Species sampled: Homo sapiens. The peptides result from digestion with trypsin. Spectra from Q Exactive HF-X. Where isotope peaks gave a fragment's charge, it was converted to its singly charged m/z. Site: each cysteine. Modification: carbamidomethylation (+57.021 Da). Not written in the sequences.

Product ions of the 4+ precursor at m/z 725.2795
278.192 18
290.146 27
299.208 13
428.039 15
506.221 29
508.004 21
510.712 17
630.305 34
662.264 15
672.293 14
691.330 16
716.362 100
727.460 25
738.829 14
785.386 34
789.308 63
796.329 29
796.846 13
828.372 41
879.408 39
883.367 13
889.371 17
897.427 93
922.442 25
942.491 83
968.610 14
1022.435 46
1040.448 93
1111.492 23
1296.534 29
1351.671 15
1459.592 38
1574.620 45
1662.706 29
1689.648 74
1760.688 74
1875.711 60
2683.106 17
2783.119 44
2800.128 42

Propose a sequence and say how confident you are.
1. KGLNGCES[+79.9663]PDADDYFEHS[+79.9663]PLSEDR, probability 0.99

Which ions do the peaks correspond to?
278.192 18 ?
290.146 27 y2
299.208 13 b3
428.039 15 ?
506.221 29 y4
508.004 21 ?
510.712 17 y8^2
630.305 34 b6
662.264 15 ?
672.293 14 ?
691.330 16 ?
716.362 100 y6
727.460 25 ?
738.829 14 y12-H3PO4^2
785.386 34 y7-H3PO4
789.308 63 ?
796.329 29 ?
796.846 13 ?
828.372 41 b8-H3PO4
879.408 39 ?
883.367 13 ?
889.371 17 y15-H3PO4^2
897.427 93 ?
922.442 25 y8-H3PO4
942.491 83 ?
968.610 14 ?
1022.435 46 ?
1040.448 93 b10-H3PO4
1111.492 23 b11-H3PO4
1296.534 29 y10
1351.671 15 ?
1459.592 38 y11
1574.620 45 y12
1662.706 29 y14-H3PO4
1689.648 74 y13
1760.688 74 y14
1875.711 60 y15
2683.106 17 ?
2783.119 44 ?
2800.128 42 ?

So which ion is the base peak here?
At m/z 716.362: y6, corresponding to the last 6 residues (PLSEDR), charge 1+.